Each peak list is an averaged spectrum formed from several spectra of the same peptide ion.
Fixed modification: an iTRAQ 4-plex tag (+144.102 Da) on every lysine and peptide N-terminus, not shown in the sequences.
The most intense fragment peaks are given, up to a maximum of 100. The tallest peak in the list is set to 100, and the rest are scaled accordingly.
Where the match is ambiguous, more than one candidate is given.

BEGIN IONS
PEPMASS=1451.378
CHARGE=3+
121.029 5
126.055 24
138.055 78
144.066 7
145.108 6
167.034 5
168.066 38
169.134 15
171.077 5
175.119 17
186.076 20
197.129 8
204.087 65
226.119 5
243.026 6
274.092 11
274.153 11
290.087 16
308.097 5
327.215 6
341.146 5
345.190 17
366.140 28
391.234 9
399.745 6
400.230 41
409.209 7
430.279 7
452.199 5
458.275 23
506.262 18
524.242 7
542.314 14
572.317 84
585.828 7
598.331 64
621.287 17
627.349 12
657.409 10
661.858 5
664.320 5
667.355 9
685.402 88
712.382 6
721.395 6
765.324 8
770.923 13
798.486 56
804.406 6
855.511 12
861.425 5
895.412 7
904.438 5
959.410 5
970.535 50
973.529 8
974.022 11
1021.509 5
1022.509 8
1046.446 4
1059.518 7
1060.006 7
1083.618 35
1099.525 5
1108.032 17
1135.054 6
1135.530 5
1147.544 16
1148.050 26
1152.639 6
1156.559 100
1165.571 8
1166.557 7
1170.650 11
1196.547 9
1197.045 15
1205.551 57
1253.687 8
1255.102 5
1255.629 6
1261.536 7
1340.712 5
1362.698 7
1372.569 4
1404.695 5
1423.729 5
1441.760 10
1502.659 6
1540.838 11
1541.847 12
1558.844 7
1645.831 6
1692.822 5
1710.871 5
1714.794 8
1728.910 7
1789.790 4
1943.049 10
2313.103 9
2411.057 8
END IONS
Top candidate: EALNIIGDISTSTVSTPVPPPVDDTWLQNTSGHS(ph)PTPQR
Posterior probability: 0.98
Modified residues: phosphorylation on S34
Molecular formula: C183[13C]3H296N50[15N]O67P
Calculated mass: 4351.1131 Da
Matched intensity: 62%
Bond coverage: 20 of 38
Order taken from the database: T11-V14, S15-V18, P19-D24, T25-Q28, N29-T30, G32-H33, P35-T36, P37-Q38
Labelled peaks:
- cleaved tag, 145.11
- int. PV-CO, 169.13
- y1, 175.12
- int. PV, 197.13
- int. PQ, 226.12
- b1, 274.15
- b2, 345.19
- int. PVPP, 391.23
- y3, 400.23
- int. PPVD, 409.21
- a3, 430.28
- b3, 458.28
- int. PPPVD, 506.26
- int. PPVDD, 524.24
- b4, 572.32
- y5, 598.33
- int. PPPVDD, 621.29
- a5, 657.41
- y6-H3PO4, 667.36
- b5, 685.40
- y6, 765.32
- b6, 798.49
- y7-H3PO4, 804.41
- b7, 855.51
- y15 2+, 895.41
- y8, 959.41
- b8, 970.54
- y9, 1046.45
- b9, 1083.62
- y20-H3PO4 2+, 1108.03
- b10-H2O, 1152.64
- y21-H3PO4 2+, 1156.56
- b10, 1170.65
- y21-H2O 2+, 1196.55
- y21-NH3 2+, 1197.05
- y21 2+, 1205.55
- b11-H2O, 1253.69
- y11, 1261.54
- b12-H2O, 1340.71
- y12-NH3, 1372.57
- y13-H3PO4, 1404.70
- b13-H2O, 1441.76
- b14-H2O, 1540.84
- b14-H2O isotope, 1541.85
- b14, 1558.84
- b16-H2O, 1728.91
- y15, 1789.79
- b18, 1943.05

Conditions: Sample origin: Mus musculus. Note that fragmentation was by HCD.